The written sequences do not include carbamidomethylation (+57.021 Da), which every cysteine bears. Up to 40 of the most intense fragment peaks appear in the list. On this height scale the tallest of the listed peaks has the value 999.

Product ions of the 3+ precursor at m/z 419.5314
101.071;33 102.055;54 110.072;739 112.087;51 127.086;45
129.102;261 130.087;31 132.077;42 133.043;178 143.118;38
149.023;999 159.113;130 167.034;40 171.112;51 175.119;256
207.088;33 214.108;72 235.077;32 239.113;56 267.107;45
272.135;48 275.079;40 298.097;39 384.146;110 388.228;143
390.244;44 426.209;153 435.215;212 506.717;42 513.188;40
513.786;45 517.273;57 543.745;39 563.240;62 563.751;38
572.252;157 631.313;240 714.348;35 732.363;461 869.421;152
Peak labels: 175.119: y1+ +R, 388.228: y3+ +VN, 517.273: y4+ +E, 631.313: y5+ +N, 732.363: y6+ +T, 869.421: y7+ +H, 435.215: y7++, 543.745: y9++ +GC, 572.252: y10++ +G, 171.112: b2+ +LG, 272.135: y2-NH3+, 714.348: y6-H2O+, 426.209: y7-H2O++, 506.717: y8-NH3++, 563.240: y10-H2O++, 143.118: a2+, 239.113: int. HT, 275.079: int. GGC, 298.097: int. CH, 513.188: int. CHTN, 102.055: imm(E), 110.072: imm(H), 112.087: imm(R-NH3), 133.043: imm(C(cam))
Sequence: LGGCHTNEVNR (near certain)
Mods: only the fixed ones | Chemical formula: C49H81N19O18S | Calculated monoisotopic mass: 1255.5728 Da | Bond coverage: 8 of 10 | Protein: Uncharacterized protein (DPMN_147992, A0A9D4FAZ6) | Order taken from the database: G3-C4, V9-N10

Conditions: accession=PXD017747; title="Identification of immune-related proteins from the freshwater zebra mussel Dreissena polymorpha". The sample was sourced from Dreissena polymorpha. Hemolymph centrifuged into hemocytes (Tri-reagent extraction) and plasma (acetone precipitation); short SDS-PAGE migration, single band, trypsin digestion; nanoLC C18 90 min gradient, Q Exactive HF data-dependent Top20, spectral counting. Proteins were subjected to digestion with trypsin. MS instrument: Q Exactive HF.